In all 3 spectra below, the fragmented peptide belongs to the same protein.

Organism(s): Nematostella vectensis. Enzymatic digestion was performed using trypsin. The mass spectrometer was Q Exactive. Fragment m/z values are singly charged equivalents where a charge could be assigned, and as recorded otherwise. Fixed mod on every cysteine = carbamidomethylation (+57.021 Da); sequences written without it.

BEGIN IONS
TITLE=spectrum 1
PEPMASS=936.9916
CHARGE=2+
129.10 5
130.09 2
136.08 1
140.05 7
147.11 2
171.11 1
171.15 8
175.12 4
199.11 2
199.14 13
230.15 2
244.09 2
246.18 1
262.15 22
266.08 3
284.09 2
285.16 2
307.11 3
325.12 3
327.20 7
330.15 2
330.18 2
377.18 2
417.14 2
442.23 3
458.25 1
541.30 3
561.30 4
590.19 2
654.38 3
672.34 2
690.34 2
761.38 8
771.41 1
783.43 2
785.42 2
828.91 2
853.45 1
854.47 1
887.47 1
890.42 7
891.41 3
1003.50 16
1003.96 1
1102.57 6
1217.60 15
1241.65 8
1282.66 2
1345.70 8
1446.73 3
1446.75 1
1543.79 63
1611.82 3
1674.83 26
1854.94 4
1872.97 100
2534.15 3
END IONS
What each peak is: y1 +R (175.12); y2 +S (262.15); y3 +D (377.18); y5 +AI (561.30); y6 +E (690.34); y7 +A (761.38); y8 +E (890.42); y9 +I (1003.50); y10 +V (1102.57); y11 +D (1217.60); y12 +K (1345.70); y13 +T (1446.75); y14 +P (1543.79); y15 +M (1674.83); b2 +VV (199.14); b3 +M (330.18); b7 (771.41); b15 (1611.82); y15-H2O 2+ (828.91); b8-NH3 (853.45); a2 (171.15); prec (1872.97); int(PT-CO) (171.11); int(PT) (199.11); int(TK) (230.15); int(PTK) (327.20); int(MPT) (330.15); int(PTKD) (442.23); int(MPTK) (458.25); int(PTKDV) (541.30); int(PTKDVI) (654.38)
Proposed peptide: VVMPTKDVIEAEAIDSR
P(correct): 0.99

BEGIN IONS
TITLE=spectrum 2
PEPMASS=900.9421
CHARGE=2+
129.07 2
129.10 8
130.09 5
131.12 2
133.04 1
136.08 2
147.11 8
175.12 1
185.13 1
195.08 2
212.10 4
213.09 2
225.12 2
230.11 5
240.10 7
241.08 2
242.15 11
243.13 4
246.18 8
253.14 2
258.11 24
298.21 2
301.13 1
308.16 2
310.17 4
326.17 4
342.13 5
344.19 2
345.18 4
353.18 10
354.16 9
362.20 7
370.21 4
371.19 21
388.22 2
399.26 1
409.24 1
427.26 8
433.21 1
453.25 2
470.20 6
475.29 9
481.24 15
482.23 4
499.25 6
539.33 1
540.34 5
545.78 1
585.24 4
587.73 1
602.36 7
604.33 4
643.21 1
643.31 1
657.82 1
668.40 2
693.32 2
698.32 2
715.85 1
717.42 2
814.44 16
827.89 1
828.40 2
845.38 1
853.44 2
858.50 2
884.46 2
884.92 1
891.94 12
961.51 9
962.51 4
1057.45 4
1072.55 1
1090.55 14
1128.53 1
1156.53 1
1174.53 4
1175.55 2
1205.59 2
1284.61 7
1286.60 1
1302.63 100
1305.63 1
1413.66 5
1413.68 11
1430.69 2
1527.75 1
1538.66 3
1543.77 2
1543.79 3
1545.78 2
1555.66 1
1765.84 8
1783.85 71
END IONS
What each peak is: y1 +K (147.11); y2 +V (246.18); y5 +RAE (602.36); y7 +PD (814.44); y8 +F (961.51); y9 +E (1090.55); y9 2+ (545.78); y11 +PD (1302.63); y12 +Q (1430.69); y12 2+ (715.85); y13 +L (1543.77); b2 +QE (258.11); b3 +L (371.19); b4 +Q (499.25); b14 2+ (827.89); y1-H2O (129.10); y1-NH3 (130.09); y9-H2O (1072.55); y11-H2O (1284.61); y11-NH3 2+ (643.31); y12-NH3 (1413.66); y14-NH3 2+ (828.40); b2-H2O (240.10); b2-NH3 (241.08); b3-H2O (353.18); b3-NH3 (354.16); b4-H2O (481.24); b4-NH3 (482.23); b6-H2O (693.32); b13-NH3 (1538.66); a2 (230.11); prec-H2O 2+ (891.94); int(PD) (213.09); int(EL-H2O) (225.12); int(LQ) (242.15); int(EL) (243.13); int(PDE) (342.13)
Proposed peptide: QELQPDEFPDRAEVK
P(correct): 0.99

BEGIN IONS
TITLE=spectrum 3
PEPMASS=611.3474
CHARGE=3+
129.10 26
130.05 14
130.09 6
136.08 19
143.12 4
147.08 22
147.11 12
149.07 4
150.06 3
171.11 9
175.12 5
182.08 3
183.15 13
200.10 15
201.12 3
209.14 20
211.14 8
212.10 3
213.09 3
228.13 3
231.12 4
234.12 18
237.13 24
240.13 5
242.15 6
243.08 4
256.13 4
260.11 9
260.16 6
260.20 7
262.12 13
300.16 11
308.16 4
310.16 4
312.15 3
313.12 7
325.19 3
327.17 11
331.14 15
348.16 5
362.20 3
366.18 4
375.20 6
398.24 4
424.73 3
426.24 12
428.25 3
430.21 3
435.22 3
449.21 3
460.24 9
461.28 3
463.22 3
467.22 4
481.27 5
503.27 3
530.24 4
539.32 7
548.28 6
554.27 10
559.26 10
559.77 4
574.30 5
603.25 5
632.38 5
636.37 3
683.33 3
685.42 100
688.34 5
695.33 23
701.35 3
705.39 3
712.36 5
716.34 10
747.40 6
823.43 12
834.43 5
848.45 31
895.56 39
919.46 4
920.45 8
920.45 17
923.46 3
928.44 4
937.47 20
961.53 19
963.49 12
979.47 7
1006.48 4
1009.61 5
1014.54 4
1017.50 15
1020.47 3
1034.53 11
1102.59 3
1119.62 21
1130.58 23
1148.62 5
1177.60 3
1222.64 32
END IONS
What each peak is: y1 +K (147.11); y2 +L (260.20); y7 (685.42); y9 +PL (895.56); y10 +N (1009.61); b2 +HV (237.13); b3 +E (366.18); b4 +T (467.22); b6 +VE (695.33); b7 +K (823.43); b8 +N (937.47); b9 +P (1034.53); y1-H2O (129.10); y1-NH3 (130.09); b4-H2O (449.21); b5-H2O (548.28); b8-H2O (919.46); b8-NH3 (920.45); b8-H2O 2+ (460.24); b9-NH3 (1017.50); b10-NH3 (1130.58); a2 (209.14); int(AAV) (242.15); int(NPL) (325.19); int(PSAA) (327.17); int(PSAAV) (426.24); int(PSAAVL) (539.32)
Proposed peptide: HVETVEKNPLPSAAVLK
P(correct): 0.99

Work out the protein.
Thypedin (NEMVEDRAFT_v1g238389, A7RHW3).

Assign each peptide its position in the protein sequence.
QELQPDEFPDRAEVK (39-53), VVMPTKDVIEAEAIDSR (146-162), HVETVEKNPLPSAAVLK (251-267).

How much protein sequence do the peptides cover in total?
49 of 348 residues covered (14%).